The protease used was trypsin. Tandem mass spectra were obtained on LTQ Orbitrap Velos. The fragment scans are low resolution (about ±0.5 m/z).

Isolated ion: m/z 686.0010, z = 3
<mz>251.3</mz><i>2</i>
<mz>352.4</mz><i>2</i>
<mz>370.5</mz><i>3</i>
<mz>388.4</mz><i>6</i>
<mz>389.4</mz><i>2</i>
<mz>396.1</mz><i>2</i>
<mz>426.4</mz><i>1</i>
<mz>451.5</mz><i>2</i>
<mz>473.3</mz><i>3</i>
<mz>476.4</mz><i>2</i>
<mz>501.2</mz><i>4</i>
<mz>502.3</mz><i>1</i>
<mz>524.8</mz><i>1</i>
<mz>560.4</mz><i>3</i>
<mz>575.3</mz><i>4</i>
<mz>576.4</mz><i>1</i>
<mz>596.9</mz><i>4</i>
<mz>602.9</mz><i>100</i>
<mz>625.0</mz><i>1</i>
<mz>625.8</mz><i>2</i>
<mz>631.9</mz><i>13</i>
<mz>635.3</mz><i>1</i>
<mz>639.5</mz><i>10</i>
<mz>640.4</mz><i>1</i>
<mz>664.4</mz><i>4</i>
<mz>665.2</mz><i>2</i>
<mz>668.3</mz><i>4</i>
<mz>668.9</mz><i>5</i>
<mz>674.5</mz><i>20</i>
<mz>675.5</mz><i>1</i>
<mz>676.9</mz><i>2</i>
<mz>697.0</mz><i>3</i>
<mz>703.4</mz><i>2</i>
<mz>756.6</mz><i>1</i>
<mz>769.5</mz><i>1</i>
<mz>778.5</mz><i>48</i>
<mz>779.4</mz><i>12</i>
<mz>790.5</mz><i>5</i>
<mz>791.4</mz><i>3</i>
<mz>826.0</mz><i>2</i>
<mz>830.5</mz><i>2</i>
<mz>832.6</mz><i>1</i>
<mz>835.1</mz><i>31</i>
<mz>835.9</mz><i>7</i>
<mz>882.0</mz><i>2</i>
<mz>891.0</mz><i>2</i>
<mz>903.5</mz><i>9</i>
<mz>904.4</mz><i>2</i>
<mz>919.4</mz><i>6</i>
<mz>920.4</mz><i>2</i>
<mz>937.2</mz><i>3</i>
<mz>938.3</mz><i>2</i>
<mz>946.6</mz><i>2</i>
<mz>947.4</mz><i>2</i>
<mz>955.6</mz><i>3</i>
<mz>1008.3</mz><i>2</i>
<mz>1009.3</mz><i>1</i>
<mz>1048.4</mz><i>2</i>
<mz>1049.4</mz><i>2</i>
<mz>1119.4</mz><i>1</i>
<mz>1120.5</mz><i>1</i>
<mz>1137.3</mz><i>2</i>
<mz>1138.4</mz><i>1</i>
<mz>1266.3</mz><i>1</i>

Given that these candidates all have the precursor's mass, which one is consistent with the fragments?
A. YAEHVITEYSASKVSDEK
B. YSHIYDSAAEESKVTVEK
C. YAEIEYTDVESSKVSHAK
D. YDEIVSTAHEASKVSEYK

Choice B (YSHIYDSAAEESKVTVEK).

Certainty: high
Annotation:
m/z 473.3: a4
m/z 501.2: b4
m/z 502.3: b4 13C
m/z 575.3: y5
m/z 576.4: y5 13C
m/z 602.9: y16^3
m/z 631.9: y17^3
m/z 639.5: y12^2
m/z 664.4: b5
m/z 665.2: b5 13C
m/z 668.3: b12-H2O^2
m/z 697.0: y13^2
m/z 778.5: y14^2
m/z 790.5: y7
m/z 791.4: y7 13C
m/z 835.1: y15^2
m/z 903.5: y16^2
m/z 937.2: b8
m/z 938.3: b8 13C
m/z 955.6: b17^2
m/z 1008.3: b9
m/z 1009.3: b9 13C
m/z 1048.4: y9
m/z 1049.4: y9 13C